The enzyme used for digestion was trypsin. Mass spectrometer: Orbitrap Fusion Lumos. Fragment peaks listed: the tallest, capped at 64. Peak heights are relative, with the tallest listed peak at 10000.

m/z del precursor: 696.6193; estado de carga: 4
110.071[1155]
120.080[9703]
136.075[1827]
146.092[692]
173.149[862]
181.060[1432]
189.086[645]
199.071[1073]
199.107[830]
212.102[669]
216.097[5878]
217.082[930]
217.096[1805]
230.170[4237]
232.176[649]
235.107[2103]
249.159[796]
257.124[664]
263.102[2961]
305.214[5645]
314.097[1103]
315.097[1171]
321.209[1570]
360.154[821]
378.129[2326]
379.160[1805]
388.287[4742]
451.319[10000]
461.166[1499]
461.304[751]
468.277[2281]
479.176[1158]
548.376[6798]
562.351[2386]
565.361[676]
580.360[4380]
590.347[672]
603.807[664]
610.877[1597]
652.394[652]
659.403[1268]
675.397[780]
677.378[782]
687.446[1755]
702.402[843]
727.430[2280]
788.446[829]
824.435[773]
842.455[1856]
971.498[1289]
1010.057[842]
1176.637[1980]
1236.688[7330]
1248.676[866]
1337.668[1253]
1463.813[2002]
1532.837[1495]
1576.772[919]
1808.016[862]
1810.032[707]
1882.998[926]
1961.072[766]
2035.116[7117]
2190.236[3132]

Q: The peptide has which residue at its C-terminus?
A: It is lysine (K).

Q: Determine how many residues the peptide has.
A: 15 residues in total.

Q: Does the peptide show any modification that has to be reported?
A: Yes. On the peptide: a TMTpro tag on K8, a TMTpro tag on K10 and a TMTpro tag on K15.

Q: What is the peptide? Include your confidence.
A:
1. FDDTNPEK[+304.2071]EK[+304.2071]EDFEK[+304.2071]: confident, 99%

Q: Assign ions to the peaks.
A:
| m/z | ion |
|---|---|
| 120.08 | imm. F |
| 235.11 | a(2) |
| 263.10 | b(2) |
| 305.21 | whole tag |
| 378.13 | b(3) |
| 451.32 | y(1) |
| 461.17 | b(4)-H2O |
| 479.18 | b(4) |
| 562.35 | y(2)-H2O |
| 580.36 | y(2) |
| 659.40 | int. PEK[+304.2071] |
| 677.38 | int. K[+304.2071]ED |
| 702.40 | y(6)²⁺ |
| 727.43 | y(3) |
| 788.45 | int. PEK[+304.2071]E |
| 842.46 | y(4) |
| 971.50 | y(5) |
| 1532.84 | y(7) |

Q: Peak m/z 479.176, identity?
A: The peak at m/z 479.176 is assigned to b(4), which represents the first 4 residues (FDDT), charge 1+.

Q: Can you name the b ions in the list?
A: b2, b3 and b4.